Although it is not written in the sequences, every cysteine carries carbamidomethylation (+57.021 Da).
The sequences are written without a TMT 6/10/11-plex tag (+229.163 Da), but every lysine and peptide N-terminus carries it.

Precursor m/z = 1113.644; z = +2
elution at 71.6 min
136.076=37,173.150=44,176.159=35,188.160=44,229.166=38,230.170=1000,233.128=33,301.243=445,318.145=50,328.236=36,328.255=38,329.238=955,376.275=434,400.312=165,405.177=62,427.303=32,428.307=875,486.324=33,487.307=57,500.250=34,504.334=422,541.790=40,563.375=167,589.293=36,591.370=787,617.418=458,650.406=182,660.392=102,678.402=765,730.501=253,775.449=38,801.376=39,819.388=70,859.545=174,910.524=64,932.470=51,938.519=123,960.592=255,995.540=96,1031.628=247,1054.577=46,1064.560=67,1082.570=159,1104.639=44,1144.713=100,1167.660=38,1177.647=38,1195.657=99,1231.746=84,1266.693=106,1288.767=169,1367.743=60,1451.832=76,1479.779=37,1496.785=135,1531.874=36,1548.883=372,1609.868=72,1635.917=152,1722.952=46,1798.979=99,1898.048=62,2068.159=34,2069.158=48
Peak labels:
cleaved tag 230.170
b1 329.238
b2 428.307
b3 591.370
b4 678.402
y3 617.418
a1 301.243
y1 376.275
y2 504.334
y12 1548.883
y6 960.592
y4 730.501
y7 1031.628
a4 650.406
y5 859.545
y10 1288.767
a3 563.375
a2 400.312
b8 1082.570
y13 1635.917
b12 1496.785
b6 938.519
b10 1266.693
b4-H2O 660.392
y8 1144.713
b9 1195.657
y14 1798.979
b7 995.540
y9 1231.746
y11 1451.832
b13 1609.868
b8-H2O 1064.560
a6 910.524
y15 1898.048
internal SPYG 405.177
b11 1367.743
y2-NH3 487.307
internal PYG 318.145
a8 1054.577
b14 1722.952
precursor-H2O(2+) 1104.639
b5 775.449
b9-H2O 1177.647
a9 1167.660
imm(Y) 136.076
y2-H2O 486.324
Leading candidate: VVYSPYGSLATEILQK (confidence 99%)
Elemental formula: C98[13C]8H170N20[15N]2O29
Calculated monoisotopic mass: 2225.2713 Da
Matched intensity: 93%
Backbone bonds with an ion: 15 of 15
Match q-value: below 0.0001
Observed mass: 2225.273 Da

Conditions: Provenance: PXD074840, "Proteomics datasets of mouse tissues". Sample origin: Mus musculus. Sample details: strain: C57BL/6N; sex: male and female mixed in TMT set. Protease for the digest: trypsin. The peptide ions were fragmented by HCD; the mass spectrometer was Orbitrap Exploris 240.